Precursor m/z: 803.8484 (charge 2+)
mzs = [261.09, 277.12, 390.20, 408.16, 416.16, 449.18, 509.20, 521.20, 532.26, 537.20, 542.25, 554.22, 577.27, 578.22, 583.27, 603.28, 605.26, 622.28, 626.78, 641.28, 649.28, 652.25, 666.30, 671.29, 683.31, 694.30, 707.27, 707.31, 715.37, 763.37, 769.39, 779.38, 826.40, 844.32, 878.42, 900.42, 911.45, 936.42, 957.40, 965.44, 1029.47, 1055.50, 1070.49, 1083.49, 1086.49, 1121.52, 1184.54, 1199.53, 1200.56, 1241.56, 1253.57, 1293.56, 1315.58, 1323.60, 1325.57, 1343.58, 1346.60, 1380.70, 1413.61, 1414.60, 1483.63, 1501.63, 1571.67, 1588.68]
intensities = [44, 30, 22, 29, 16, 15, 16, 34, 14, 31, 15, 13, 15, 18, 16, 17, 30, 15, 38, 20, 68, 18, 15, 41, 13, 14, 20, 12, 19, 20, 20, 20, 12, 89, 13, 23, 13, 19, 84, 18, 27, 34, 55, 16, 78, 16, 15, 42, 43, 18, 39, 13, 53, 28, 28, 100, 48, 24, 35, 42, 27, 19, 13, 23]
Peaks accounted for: 521.20 y5, 578.22 y6 +G, 707.27 y7 +E, 844.32 y8 +H, 957.40 y9 +L, 1070.49 y10 +L, 1199.53 y11 +E, 1346.60 y12 +F, 261.09 b2 +ME, 408.16 b3 +F, 537.20 b4 +E, 763.37 b6 +LL, 900.42 b7 +H, 1029.47 b8 +E, 1086.49 b9 +G, 1343.58 b11 +PC(cam), 1414.60 b12 +A, 1501.63 b13 +S, 583.27 b10-H2O 2+, 1325.57 b11-H2O, 1483.63 b13-H2O, 509.20 a4, 1315.58 a11, 277.12 EF internal, 390.20 FEL internal, 416.16 PC(cam)AS internal
Peptide candidates:
1) MEFELLHEGPC(cam)ASS	99%
Modified residues: carbamidomethylation on C11 | Elemental formula: C68H103N17O24S2 | Explained intensity: 55% | Cleavages seen: 11 of 13 | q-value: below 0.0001 | Neutral mass: 1605.682 Da | Order not fixed by the main ion series: M1-E2, P10-C11

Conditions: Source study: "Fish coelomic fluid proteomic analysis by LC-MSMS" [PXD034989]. The sample was digested using trypsin. The spectra were recorded on timsTOF Pro.